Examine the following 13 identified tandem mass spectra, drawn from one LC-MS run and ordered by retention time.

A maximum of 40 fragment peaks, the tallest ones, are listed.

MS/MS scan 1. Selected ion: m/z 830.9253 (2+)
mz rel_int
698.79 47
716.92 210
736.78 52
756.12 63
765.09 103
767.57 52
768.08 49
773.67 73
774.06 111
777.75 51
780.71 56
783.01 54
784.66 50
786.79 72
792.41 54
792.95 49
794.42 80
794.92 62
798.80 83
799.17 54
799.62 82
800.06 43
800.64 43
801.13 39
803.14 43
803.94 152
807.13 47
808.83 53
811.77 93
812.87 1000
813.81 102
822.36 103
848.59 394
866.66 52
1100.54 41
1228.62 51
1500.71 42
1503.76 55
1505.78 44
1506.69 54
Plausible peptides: {"(tmtpro)-QQGQGQGQGQGQR": "90%"}
Modified residues: a TMTpro tag on the N-terminus
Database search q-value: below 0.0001
Stretches of unproven order: G3-R13
Explained peaks:
ion	m/z
y11+	1100.54
y12+	1228.62

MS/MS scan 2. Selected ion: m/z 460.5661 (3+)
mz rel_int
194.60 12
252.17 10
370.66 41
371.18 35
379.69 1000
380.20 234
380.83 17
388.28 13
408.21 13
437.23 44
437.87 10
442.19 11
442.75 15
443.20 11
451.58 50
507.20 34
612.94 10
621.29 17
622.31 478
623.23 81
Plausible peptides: {"(tmtpro)-SDDPGTDGRR": "90%"}
Modified residues: a TMTpro tag on the N-terminus
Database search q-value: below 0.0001
Stretches of unproven order: S1-D2, P4-R10
Explained peaks:
ion	m/z
y7++	379.69
y8++	437.23
b2+	507.20
b3+	622.31
y7-H2O++	370.66
b3+ isotope	623.23

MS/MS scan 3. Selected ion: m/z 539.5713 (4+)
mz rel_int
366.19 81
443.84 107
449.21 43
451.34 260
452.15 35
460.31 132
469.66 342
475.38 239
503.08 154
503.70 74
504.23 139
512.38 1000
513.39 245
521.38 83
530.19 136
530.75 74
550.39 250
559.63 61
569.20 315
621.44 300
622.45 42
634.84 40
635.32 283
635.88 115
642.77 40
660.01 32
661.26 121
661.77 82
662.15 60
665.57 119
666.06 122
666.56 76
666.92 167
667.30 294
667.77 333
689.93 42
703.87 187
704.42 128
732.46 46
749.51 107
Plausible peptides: {"(tmtpro)-C(cam)K(tmtpro)QPFHQAVK(tmtpro)": "99%"}
Modified residues: a TMTpro tag on the N-terminus, carbamidomethylation on C1, a TMTpro tag on K2 and a TMTpro tag on K10
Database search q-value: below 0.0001
Stretches of unproven order: C1-F5
Explained peaks:
ion	m/z
y1+	451.34
y2+	550.39
y3+	621.44
y4+	749.51
y5++	443.84
b5++	635.32
b6++	703.87
b6+++	469.66
b7+++	512.38
b9+++	569.20
y4-NH3+	732.46
y1+ isotope	452.15
y3+ isotope	622.45

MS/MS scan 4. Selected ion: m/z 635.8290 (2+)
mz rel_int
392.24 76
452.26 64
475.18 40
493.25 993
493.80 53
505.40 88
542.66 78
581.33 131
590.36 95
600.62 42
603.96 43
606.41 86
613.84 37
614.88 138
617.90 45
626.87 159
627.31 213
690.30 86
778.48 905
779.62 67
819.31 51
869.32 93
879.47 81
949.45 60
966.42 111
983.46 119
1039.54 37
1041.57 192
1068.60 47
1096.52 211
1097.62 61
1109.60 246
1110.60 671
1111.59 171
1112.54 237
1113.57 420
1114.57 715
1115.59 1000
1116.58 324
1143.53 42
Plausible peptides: {"(tmtpro)-FEC(cam)QGGIR": "90%"}
Modified residues: a TMTpro tag on the N-terminus and carbamidomethylation on C3
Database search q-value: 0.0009
Stretches of unproven order: C3-Q4
Explained peaks:
ion	m/z
y6+	690.30
y7+	819.31
b1+	452.26
b2+	581.33
b4+	869.32
b6+	983.46
b7+	1096.52
b6-NH3+	966.42
a7+	1068.60
precursor-H2O++	626.87
b7+ isotope	1097.62

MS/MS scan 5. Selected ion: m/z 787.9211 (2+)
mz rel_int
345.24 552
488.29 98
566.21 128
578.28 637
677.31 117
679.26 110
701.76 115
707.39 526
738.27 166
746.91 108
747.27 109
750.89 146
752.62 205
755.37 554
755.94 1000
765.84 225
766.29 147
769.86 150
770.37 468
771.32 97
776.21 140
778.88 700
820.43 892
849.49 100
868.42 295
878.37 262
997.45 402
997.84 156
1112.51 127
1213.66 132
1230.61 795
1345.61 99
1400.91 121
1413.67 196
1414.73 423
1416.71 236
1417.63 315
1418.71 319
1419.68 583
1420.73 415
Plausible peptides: {"(tmtpro)-GTDELPPTDGLR": "99%"}
Modified residues: a TMTpro tag on the N-terminus
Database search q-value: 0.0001
Stretches of unproven order: P6-D9, G10-R12
Explained peaks:
ion	m/z
y3+	345.24
y7+	755.37
y8+	868.42
y9+	997.45
y10+	1112.51
y11+	1213.66
b3+	578.28
b4+	707.39
b5+	820.43
b9+	1230.61
y7-NH3+	738.27
a4+	679.26
precursor-H2O++	778.88

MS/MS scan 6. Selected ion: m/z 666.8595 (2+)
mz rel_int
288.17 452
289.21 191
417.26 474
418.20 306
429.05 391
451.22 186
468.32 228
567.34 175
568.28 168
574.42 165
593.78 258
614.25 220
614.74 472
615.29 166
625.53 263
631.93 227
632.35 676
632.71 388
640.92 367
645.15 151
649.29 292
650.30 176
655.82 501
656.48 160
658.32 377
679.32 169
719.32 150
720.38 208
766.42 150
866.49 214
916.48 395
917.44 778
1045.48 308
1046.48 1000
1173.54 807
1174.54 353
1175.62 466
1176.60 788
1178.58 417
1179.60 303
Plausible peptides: {"(tmtpro)-YVYADELR": "90%"}
Modified residues: a TMTpro tag on the N-terminus
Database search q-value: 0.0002
Stretches of unproven order: Y3-D5, L7-R8
Explained peaks:
ion	m/z
y2+	288.17
y3+	417.26
y6+	766.42
b1+	468.32
b2+	567.34
b5+	916.48
b6+	1045.48
precursor-H2O++	658.32

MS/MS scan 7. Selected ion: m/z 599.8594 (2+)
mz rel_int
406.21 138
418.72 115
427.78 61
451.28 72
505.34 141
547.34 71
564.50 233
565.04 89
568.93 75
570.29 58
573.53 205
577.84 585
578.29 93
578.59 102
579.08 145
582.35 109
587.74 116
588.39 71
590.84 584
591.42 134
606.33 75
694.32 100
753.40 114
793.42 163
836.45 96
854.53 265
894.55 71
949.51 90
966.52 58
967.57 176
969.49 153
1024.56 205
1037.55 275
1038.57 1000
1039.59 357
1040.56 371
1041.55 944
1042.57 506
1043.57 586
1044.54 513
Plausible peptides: {"(tmtpro)-TVTFTIGR": "99%"}
Modified residues: a TMTpro tag on the N-terminus
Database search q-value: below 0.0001
Stretches of unproven order: none
Explained peaks:
ion	m/z
y6+	694.32
y7+	793.42
b1+	406.21
b2+	505.34
b3+	606.33
b4+	753.40
b5+	854.53
b6+	967.57
b7+	1024.56
b3-H2O+	588.39
b5-H2O+	836.45
b6-H2O+	949.51
a3+	578.29
precursor-H2O++	590.84

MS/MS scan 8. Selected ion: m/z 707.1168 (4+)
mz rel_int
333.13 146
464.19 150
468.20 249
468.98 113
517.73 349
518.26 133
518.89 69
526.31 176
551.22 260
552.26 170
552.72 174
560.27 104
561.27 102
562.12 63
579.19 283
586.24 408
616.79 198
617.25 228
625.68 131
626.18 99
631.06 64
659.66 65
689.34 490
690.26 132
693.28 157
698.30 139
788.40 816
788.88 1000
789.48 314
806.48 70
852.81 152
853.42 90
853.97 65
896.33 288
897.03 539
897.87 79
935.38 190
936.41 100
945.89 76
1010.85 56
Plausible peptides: {"(tmtpro)-DC(cam)LLEVSEPNDGELVEK(tmtpro)DR": "90%"}
Modified residues: a TMTpro tag on the N-terminus, carbamidomethylation on C2 and a TMTpro tag on K17
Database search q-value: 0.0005
Stretches of unproven order: D1-L3, P9-R19
Explained peaks:
ion	m/z
y11++	788.40
y12++	852.81
y13++	896.33
y14++	945.89
y14+++	631.06
y15++	1010.85
b3+	693.28
b4+	806.48
b5+	935.38
b5+ isotope	936.41

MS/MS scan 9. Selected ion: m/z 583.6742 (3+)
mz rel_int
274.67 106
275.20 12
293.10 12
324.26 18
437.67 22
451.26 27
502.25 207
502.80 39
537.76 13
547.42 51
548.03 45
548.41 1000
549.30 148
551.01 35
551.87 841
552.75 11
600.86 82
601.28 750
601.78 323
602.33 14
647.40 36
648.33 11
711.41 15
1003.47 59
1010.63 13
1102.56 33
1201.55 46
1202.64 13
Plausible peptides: {"(tmtpro)-SGYVYEVVPK(tmtpro)": "99%"}
Modified residues: a TMTpro tag on the N-terminus and a TMTpro tag on K10
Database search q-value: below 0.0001
Stretches of unproven order: S1-V4
Explained peaks:
ion	m/z
y1+	451.26
y2+	548.41
y2++	274.67
y3+	647.40
b4+	711.41
b5++	437.67
b6+	1003.47
b6++	502.25
b7+	1102.56
b7++	551.87
b8+	1201.55
b8++	601.28
y2+ isotope	549.30
y3+ isotope	648.33
b8+ isotope	1202.64

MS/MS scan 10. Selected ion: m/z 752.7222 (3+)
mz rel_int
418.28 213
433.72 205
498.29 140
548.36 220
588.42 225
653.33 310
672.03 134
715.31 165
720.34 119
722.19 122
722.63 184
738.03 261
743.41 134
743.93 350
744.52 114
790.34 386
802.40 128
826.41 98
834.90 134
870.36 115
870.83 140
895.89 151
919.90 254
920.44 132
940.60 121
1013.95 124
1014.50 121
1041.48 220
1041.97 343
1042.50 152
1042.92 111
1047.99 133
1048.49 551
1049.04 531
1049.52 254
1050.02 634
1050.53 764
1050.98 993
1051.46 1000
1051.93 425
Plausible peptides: {"(tmtpro)-LVAPWC(cam)TEEGRPAFYR": "90%"}
Modified residues: a TMTpro tag on the N-terminus and carbamidomethylation on C6
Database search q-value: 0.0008
Stretches of unproven order: P4-E8, G10-R11, P12-Y15
Explained peaks:
ion	m/z
y5+	653.33
y7++	433.72
y8++	498.29
y13++	834.90
y14++	870.83
y15++	919.90
b1+	418.28
b3+	588.42
b11++	802.40
b15++	1041.97
b10-H2O++	715.31

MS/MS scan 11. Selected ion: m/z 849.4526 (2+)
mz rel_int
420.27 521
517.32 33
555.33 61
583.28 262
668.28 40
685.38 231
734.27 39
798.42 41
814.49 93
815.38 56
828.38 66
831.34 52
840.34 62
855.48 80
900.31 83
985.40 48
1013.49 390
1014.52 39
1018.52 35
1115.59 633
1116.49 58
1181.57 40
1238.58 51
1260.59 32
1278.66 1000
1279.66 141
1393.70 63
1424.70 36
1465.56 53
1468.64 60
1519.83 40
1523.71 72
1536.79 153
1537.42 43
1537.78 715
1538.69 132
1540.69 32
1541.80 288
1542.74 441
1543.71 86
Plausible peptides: {"(tmtpro)-DYPYGLPAGWVR": "99%"}
Modified residues: a TMTpro tag on the N-terminus
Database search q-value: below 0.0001
Stretches of unproven order: P7-A8
Explained peaks:
ion	m/z
y4+	517.32
y6+	685.38
y7+	798.42
y8+	855.48
y9+	1018.52
y10+	1115.59
y11+	1278.66
b1+	420.27
b2+	583.28
b5+	900.31
b6+	1013.49
b8+	1181.57
b9+	1238.58
b10+	1424.70
b11+	1523.71
y6-NH3+	668.28
y11-H2O+	1260.59
a2+	555.33
precursor-H2O++	840.34
b6+ isotope	1014.52
y10+ isotope	1116.49
y11+ isotope	1279.66

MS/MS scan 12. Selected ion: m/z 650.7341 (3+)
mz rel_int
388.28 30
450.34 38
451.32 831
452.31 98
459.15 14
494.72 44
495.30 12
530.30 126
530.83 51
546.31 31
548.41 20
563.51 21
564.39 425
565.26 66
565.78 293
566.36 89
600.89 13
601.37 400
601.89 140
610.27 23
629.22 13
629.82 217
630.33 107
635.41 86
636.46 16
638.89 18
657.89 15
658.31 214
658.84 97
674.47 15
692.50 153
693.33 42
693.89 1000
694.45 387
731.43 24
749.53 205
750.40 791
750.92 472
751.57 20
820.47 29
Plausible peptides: {"(tmtpro)-ASLVLEAAAAGGALK(tmtpro)": "90%"}
Modified residues: a TMTpro tag on the N-terminus and a TMTpro tag on K15
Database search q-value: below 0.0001
Stretches of unproven order: A1-A7
Explained peaks:
ion	m/z
y1+	451.32
y2+	564.39
y3+	635.41
y4+	692.50
y5+	749.53
y6+	820.47
b7++	494.72
b8++	530.30
b9++	565.78
b10++	601.37
b12++	658.31
b13++	693.89
b14++	750.40
y2-H2O+	546.31
y5-H2O+	731.43
a3+	548.41
y1+ isotope	452.31
y2+ isotope	565.26
y3+ isotope	636.46
y4+ isotope	693.33

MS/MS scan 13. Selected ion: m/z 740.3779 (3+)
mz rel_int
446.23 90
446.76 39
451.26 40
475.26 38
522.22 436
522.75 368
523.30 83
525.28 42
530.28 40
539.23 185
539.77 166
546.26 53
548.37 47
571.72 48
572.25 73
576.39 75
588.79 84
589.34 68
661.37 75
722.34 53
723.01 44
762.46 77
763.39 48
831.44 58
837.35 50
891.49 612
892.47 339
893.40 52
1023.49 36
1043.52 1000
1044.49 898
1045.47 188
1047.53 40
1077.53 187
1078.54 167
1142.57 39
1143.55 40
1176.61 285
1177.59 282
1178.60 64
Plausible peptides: {"(tmtpro)-LGTWEWVPDGLDAYHR": "99%"}
Modified residues: a TMTpro tag on the N-terminus
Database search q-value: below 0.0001
Stretches of unproven order: L1-T3, P8-D9, G10-L11, A13-R16
Explained peaks:
ion	m/z
y4+	546.26
y5+	661.37
y7+	831.44
y9+	1043.52
y9++	522.22
y10+	1142.57
y10++	571.72
b3+	576.39
b4+	762.46
b5+	891.49
b5++	446.23
b6+	1077.53
b6++	539.23
b7+	1176.61
b7++	588.79
b12++	837.35
a3+	548.37
b4+ isotope	763.39
b5+ isotope	892.47

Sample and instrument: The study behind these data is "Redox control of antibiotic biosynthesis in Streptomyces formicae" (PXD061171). The biological source of the sample is Streptomyces formicae. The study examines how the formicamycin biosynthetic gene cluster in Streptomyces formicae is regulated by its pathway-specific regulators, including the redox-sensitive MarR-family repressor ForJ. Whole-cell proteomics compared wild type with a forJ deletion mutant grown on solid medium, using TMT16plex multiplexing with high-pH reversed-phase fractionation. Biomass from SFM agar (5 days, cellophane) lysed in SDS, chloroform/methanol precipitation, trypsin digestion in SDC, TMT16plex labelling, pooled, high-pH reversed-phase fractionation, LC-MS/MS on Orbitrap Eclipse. Recorded for this sample: material: whole-cell biomass; medium: SFM agar; time: 5 days growth. Enzyme used for proteolysis: trypsin. Fragmentation: CID; instrument: Orbitrap Eclipse. Expect fragment mass errors of up to 0.5 m/z.